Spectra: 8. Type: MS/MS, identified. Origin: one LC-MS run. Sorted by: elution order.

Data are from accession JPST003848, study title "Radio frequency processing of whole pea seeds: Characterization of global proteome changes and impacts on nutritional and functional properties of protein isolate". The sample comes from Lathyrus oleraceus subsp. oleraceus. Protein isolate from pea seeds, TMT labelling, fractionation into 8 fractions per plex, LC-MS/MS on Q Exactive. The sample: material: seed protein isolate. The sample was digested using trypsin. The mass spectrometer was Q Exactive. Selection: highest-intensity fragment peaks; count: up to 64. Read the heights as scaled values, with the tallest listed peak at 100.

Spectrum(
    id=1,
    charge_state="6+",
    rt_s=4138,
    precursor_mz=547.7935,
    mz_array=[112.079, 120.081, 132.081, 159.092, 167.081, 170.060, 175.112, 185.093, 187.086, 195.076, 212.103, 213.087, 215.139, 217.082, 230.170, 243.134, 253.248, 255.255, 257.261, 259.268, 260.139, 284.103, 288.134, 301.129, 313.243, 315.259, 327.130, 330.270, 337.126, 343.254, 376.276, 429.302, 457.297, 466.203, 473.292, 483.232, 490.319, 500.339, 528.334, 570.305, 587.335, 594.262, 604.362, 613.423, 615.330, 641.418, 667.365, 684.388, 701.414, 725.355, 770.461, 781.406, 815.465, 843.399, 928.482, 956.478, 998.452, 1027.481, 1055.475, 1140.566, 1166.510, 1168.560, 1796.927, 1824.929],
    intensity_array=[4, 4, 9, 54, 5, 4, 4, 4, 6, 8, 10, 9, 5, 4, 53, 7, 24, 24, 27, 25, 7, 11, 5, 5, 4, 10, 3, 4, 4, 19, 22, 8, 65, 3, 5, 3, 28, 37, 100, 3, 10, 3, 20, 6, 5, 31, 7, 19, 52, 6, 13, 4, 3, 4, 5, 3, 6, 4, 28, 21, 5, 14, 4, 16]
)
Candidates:
* (+229.16)-LNALEPDNRIESEGGLIETWNPNNK(+229.16) (90%)
Assigned peaks:
376.276 → y1
490.319 → y2
604.362 → y3
701.414 → y4
815.465 → y5
343.254 → b1
457.297 → b2
528.334 → b3
641.418 → b4
770.461 → b5
1824.929 → b15
473.292 → y2-NH3
587.335 → y3-NH3
684.388 → y4-NH3
315.259 → a1
429.302 → a2
500.339 → a3
613.423 → a4
1796.927 → a15
185.093 → int PD-CO
212.103 → int NP
213.087 → int PD
215.139 → int LE-CO
217.082 → int ES
243.134 → int LE
260.139 → int TW-CO
288.134 → int TW
301.129 → int WN
327.130 → int PDN
483.232 → int PDNR
725.355 → int PDNRIE
159.092 → imm. W
230.170 → whole tag

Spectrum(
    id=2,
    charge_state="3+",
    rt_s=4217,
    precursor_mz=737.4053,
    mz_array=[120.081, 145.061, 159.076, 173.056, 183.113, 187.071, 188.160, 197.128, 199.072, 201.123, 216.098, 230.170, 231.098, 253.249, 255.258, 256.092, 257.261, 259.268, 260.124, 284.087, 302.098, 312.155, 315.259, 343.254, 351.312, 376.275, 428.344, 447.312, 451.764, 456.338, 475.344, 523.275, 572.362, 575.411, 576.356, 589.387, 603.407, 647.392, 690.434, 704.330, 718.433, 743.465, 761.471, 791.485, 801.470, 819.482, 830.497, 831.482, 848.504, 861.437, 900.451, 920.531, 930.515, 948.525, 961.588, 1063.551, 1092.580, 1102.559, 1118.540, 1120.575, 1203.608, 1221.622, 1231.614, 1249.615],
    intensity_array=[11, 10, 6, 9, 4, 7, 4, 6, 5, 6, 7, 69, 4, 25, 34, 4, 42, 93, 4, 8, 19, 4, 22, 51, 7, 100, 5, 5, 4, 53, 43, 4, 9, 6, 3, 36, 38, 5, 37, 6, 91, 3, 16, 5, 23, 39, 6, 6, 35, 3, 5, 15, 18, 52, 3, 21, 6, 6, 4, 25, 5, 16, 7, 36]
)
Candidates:
* (+229.16)-ILFDTEDGEISATNVK(+229.16) (99%)
Assigned peaks:
376.275 → y1
475.344 → y2
589.387 → y3
690.434 → y4
761.471 → y5
848.504 → y6
961.588 → y7
343.254 → b1
456.338 → b2
603.407 → b3
718.433 → b4
819.482 → b5
948.525 → b6
1063.551 → b7
1120.575 → b8
1249.615 → b9
572.362 → y3-NH3
743.465 → y5-H2O
830.497 → y6-H2O
831.482 → y6-NH3
801.470 → b5-H2O
930.515 → b6-H2O
1102.559 → b8-H2O
1231.614 → b9-H2O
315.259 → a1
428.344 → a2
575.411 → a3
791.485 → a5
920.531 → a6
1092.580 → a8
1221.622 → a9
145.061 → int DG-CO
159.076 → int SA
173.056 → int DG
183.113 → int IS-H2O
187.071 → int GE
201.123 → int IS
216.098 → int TN
231.098 → int TE
260.124 → int SAT
284.087 → int EDG-H2O
302.098 → int EDG
120.081 → imm. F
230.170 → whole tag

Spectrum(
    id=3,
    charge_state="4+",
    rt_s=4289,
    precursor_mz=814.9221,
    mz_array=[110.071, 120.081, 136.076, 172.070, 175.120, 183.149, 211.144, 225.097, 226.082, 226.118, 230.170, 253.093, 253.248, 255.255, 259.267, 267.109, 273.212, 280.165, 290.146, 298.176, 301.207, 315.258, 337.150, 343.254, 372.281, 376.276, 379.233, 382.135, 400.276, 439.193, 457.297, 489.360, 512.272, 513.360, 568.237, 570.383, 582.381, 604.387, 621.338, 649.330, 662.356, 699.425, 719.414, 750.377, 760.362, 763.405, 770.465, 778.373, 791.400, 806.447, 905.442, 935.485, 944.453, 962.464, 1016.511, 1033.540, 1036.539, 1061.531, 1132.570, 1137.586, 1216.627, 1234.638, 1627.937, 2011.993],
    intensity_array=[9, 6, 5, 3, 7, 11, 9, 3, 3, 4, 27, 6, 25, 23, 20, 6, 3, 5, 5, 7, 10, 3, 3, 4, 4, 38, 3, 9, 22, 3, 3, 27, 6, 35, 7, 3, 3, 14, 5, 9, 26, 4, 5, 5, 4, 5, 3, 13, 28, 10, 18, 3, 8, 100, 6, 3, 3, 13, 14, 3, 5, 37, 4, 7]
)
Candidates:
* [+229.1629]-AVLC[+45.9877]ENGVAIPLSVDHEPTTESDDIK[+229.1629] (90%)
Assigned peaks:
376.276 → y1
489.360 → y2
604.387 → y3
719.414 → y4
806.447 → y5
935.485 → y6
1036.539 → y7
1137.586 → y8
1234.638 → y9
2011.993 → y16
301.207 → b1
400.276 → b2
513.360 → b3
662.356 → b4
791.400 → b5
905.442 → b6
962.464 → b7
1061.531 → b8
1132.570 → b9
1216.627 → y9-H2O
944.453 → b7-H2O
273.212 → a1
372.281 → a2
763.405 → a5
1033.540 → a8
172.070 → int NG
183.149 → int IP-CO
211.144 → int IP
225.097 → int DH-CO
253.093 → int DH
267.109 → int HE
280.165 → int PLS-H2O
298.176 → int PLS
382.135 → int DHE
439.193 → int SVDH
512.272 → int PLSVD
649.330 → int PLSVDH
110.071 → imm. H
230.170 → whole tag

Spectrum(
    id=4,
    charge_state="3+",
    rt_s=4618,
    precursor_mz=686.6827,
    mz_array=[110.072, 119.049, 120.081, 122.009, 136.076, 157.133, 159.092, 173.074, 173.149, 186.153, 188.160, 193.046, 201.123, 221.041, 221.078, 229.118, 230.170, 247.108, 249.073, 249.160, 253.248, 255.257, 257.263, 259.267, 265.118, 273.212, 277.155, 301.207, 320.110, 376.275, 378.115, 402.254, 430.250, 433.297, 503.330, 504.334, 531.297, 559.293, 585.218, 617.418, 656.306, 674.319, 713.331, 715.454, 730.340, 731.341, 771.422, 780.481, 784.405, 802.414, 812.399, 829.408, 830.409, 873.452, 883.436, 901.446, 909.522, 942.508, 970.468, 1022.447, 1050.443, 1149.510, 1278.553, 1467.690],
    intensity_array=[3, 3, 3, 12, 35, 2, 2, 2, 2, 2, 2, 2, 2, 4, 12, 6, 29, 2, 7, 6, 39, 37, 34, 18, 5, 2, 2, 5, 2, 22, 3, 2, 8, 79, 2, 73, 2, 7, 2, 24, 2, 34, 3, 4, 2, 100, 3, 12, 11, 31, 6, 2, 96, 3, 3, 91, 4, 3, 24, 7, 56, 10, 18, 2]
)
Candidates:
* [+229.1629]-AEEDGVAC[+45.9877]VEYLAGK[+229.1629] (90%)
Assigned peaks:
376.275 → y1
433.297 → y2
504.334 → y3
617.418 → y4
780.481 → y5
909.522 → y6
301.207 → b1
430.250 → b2
559.293 → b3
674.319 → b4
731.341 → b5
830.409 → b6
901.446 → b7
1050.443 → b8
1149.510 → b9
1278.553 → b10
656.306 → b4-H2O
713.331 → b5-H2O
812.399 → b6-H2O
883.436 → b7-H2O
273.212 → a1
402.254 → a2
531.297 → a3
802.414 → a6
873.452 → a7
1022.447 → a8
193.046 → int AC[+45.9877]-CO
201.123 → int VE-CO
221.041 → int AC[+45.9877]
221.078 → int C[+45.9877]V-CO
229.118 → int VE
249.073 → int C[+45.9877]V
249.160 → int YL-CO
277.155 → int YL
320.110 → int VAC[+45.9877]
378.115 → int C[+45.9877]VE
136.076 → imm. Y
230.170 → whole tag

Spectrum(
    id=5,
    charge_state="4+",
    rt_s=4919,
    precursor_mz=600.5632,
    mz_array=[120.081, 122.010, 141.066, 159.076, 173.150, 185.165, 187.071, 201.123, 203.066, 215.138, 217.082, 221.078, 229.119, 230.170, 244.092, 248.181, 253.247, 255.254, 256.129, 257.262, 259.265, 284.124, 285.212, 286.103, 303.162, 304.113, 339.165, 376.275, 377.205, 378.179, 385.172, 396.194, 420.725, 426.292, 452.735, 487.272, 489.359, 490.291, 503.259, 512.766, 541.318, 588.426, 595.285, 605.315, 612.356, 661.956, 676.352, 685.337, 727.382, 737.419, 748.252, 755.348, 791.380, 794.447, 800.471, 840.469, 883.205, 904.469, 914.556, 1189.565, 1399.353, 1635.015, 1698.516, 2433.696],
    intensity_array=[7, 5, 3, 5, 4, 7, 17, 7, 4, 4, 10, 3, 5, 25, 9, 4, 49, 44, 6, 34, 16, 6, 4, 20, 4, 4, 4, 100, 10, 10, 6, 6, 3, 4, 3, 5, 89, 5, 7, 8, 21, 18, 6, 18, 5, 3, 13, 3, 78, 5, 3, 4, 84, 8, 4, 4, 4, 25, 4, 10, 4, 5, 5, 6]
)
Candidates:
* [+229.1629]-M[+15.9949]LDADITDSVIGEGC[+45.9877]VIK[+229.1629] (90%)
Assigned peaks:
376.275 → y1
489.359 → y2
588.426 → y3
737.419 → y4
794.447 → y5
377.205 → b1
490.291 → b2
605.315 → b3
676.352 → b4
791.380 → b5
904.469 → b6
426.292 → b2-CH4SO
541.318 → b3-CH4SO
612.356 → b4-CH4SO
727.382 → b5-CH4SO
840.469 → b6-CH4SO
1189.565 → b9-H2O
159.076 → int DA-CO
187.071 → int DA
201.123 → int LD-CO
203.066 → int DS
215.138 → int IT
217.082 → int TD
229.119 → int LD
244.092 → int GEG
286.103 → int TDS-H2O
304.113 → int TDS
230.170 → whole tag

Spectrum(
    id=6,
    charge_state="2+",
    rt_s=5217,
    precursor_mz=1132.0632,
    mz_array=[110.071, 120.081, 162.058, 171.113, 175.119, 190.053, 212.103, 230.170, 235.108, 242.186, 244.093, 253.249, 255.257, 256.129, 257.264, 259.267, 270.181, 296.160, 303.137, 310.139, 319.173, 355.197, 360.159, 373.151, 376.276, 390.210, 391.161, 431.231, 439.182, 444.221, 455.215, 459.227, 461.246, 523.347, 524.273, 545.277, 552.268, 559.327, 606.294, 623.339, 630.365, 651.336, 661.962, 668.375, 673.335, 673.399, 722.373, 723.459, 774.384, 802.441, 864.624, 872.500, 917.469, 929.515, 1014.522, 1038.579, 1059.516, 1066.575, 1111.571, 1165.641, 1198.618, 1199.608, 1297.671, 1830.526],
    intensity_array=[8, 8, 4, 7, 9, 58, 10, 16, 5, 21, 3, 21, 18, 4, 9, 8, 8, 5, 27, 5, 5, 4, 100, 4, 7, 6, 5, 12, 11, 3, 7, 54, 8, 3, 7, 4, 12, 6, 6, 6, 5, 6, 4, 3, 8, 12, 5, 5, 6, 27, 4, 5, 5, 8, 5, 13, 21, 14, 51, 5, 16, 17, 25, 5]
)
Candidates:
* (+42.01)-M(+15.99)LGVFSSSVVSPPDELVAAGSR (99%)
Assigned peaks:
175.119 → y1
319.173 → y3
390.210 → y4
461.246 → y5
673.399 → y7
802.441 → y8
917.469 → y9
1014.522 → y10
1111.571 → y11
1297.671 → y13
190.053 → b1
303.137 → b2
360.159 → b3
459.227 → b4
606.294 → b5
444.221 → y5-NH3
296.160 → b3-CH4SO
162.058 → a1
431.231 → a4
171.113 → int LG
235.108 → int FS
270.181 → int LGV
310.139 → int PPD
439.182 → int PPDE
455.215 → int PDEL
552.268 → int PPDEL
651.336 → int PPDELV
120.081 → imm. F

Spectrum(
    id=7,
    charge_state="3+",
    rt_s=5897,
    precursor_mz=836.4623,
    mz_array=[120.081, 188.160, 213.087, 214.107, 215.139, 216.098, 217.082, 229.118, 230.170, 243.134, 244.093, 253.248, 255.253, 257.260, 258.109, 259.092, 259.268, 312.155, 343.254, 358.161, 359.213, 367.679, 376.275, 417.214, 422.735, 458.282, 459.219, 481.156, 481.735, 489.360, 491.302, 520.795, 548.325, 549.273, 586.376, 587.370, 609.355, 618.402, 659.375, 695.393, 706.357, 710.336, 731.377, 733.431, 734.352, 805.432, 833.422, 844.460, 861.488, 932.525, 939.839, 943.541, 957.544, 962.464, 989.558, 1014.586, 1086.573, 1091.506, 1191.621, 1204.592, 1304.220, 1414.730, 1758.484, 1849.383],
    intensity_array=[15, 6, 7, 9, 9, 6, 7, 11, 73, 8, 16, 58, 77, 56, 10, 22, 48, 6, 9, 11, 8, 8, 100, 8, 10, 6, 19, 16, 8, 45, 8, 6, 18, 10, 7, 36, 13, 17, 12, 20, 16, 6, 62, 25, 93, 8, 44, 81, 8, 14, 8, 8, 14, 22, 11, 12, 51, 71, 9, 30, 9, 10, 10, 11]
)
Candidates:
* (+229.16)-EVASDLITDALIDQVFGDK(+229.16) (99%)
Assigned peaks:
376.275 → y1
491.302 → y2
548.325 → y3
695.393 → y4
359.213 → b1
458.282 → b2
731.377 → b5
844.460 → b6
957.544 → b7
120.081 → imm. F
230.170 → whole tag

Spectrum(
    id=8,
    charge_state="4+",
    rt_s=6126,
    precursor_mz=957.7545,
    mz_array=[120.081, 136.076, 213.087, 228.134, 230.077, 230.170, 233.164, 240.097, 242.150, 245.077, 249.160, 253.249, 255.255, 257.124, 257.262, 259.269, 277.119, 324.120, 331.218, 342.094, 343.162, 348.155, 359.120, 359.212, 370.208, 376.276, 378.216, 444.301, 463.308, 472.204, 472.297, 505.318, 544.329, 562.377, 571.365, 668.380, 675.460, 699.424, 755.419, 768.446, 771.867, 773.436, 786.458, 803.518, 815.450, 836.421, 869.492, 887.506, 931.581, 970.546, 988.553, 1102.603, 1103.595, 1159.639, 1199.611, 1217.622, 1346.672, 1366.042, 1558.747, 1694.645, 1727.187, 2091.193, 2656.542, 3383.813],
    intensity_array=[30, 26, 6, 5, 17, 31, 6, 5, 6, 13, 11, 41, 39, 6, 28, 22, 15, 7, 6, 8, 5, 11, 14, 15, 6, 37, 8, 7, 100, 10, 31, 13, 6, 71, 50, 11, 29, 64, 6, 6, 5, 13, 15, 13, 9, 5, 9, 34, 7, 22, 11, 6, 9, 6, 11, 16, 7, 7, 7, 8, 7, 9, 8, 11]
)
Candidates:
* (+229.16)-EIVQSTTNDEETLFEALYLNDELQQLVSK(+229.16) (99%)
Assigned peaks:
376.276 → y1
463.308 → y2
562.377 → y3
675.460 → y4
803.518 → y5
931.581 → y6
359.212 → b1
472.297 → b2
571.365 → b3
699.424 → b4
786.458 → b5
887.506 → b6
988.553 → b7
1102.603 → b8
1217.622 → b9
1346.672 → b10
768.446 → b5-H2O
869.492 → b6-H2O
970.546 → b7-H2O
1199.611 → b9-H2O
1558.747 → b12-H2O
331.218 → a1
444.301 → a2
228.134 → int VQ
230.077 → int ND
242.150 → int LQ
245.077 → int DE
257.124 → int QQ
277.119 → int FE
343.162 → int LND
348.155 → int FEA
359.120 → int NDE
370.208 → int LQQ
472.204 → int LNDE
120.081 → imm. F
136.076 → imm. Y
230.170 → whole tag